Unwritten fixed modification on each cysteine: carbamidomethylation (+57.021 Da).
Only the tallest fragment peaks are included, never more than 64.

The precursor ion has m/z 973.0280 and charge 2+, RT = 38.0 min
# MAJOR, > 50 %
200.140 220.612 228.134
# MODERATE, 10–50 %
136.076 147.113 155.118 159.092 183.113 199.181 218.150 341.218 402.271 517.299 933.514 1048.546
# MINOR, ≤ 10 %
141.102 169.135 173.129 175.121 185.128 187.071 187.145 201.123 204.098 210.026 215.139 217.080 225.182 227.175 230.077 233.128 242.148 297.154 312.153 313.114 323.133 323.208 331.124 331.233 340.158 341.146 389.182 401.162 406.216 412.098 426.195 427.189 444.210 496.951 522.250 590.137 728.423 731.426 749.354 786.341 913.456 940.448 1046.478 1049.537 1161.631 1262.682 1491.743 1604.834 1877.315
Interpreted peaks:
147.11	y1
218.15	y2
331.23	y3
402.27	y4
517.30	y5
731.43	y7
933.51	y9
1048.55	y10
1161.63	y11
1262.68	y12
1491.74	y14
1604.83	y15
228.13	b2
341.22	b3
201.12	y2-NH3
323.21	b3-H2O
200.14	a2
185.13	AL internal
187.07	DA internal
187.15	TL-CO internal
199.18	IL-CO internal
215.14	TL internal
217.08	DT internal
227.18	IL internal
230.08	ND internal
313.11	NDT-H2O internal
331.12	NDT internal
444.21	LNDT internal
Top hit: NILLNDTLDTTTIDALAK
P(correct): 99%
Modified residues: none | Molecular formula: C84H145N21O31 | Share of listed intensity explained: 61% | Cleavages seen: 13 of 17 | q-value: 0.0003 | Precursor neutral mass: 1944.041 Da | Stretches of unproven order: N1-I2, N5-D6, T12-I13

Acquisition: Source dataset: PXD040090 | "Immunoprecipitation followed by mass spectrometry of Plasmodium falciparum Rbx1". The biological material was derived from Plasmodium falciparum 3D7. Sample conditions: genotype: episomal PfRbx1-myc expression; treatment: Myc-Trap immunoprecipitation; extract: anti-Myc immunoprecipitate eluate. Proteins were cut into peptides with trypsin. Acquisition details: instrument Q Exactive HF, fragmentation HCD.